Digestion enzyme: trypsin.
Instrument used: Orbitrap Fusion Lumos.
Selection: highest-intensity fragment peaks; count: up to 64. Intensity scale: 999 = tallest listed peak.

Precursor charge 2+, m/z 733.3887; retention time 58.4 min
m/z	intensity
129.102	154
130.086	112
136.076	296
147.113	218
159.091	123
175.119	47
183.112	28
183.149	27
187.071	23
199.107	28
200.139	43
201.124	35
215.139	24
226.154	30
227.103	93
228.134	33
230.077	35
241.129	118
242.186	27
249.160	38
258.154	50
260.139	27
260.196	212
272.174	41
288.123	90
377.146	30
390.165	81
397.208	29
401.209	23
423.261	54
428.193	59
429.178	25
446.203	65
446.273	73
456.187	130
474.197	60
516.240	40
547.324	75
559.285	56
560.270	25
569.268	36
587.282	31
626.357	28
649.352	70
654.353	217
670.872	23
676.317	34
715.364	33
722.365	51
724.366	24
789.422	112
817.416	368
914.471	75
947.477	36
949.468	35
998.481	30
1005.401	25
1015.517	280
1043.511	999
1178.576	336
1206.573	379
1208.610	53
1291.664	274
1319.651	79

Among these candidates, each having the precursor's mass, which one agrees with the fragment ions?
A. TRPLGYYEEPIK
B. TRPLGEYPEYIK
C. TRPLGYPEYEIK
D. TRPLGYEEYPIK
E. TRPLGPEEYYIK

TRPLGEYPEYIK, listed as B. How many b and y ions match? 7 for A, 13 for B, 8 for C, 9 for D and 10 for E.

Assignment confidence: 99%
Fragment ions:
1043.511	b9
1206.573	b10
817.416	b7
1178.576	a10
136.076	imm. Y
1015.517	a9
1291.664	a11
147.113	y1
654.353	b6
260.196	y2
129.102	y1-H2O
241.129	b2-NH3
789.422	a7
130.086	y1-NH3
227.103	int. PE
390.165	int. EYP
1319.651	b11
914.471	b8
649.352	y5
423.261	y3
1208.610	y10
258.154	b2
998.481	y8
397.208	int. PLGE
199.107	int. PE-CO
626.357	a6
242.186	y2-H2O
560.270	int. PLGEY
187.071	int. GE